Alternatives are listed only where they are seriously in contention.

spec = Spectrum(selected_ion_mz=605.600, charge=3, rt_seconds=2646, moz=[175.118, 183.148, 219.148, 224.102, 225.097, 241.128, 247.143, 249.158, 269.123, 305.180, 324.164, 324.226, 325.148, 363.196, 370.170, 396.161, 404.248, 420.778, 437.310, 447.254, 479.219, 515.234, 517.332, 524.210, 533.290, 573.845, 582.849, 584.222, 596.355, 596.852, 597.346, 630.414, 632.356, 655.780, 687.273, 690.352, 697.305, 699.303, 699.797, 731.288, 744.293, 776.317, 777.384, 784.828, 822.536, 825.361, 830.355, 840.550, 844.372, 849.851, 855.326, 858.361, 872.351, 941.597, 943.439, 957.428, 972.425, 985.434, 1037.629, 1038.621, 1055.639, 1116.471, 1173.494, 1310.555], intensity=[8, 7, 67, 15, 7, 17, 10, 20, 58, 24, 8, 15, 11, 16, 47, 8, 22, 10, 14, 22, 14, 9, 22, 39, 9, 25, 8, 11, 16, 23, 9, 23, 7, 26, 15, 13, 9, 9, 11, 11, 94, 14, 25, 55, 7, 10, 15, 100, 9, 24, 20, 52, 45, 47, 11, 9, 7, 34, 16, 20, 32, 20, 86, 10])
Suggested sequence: no reliable match
Precursor neutral mass: 1813.778 Da

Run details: Digestion was done with trypsin. Note that the data were acquired on Orbitrap Fusion Lumos with HCD fragmentation.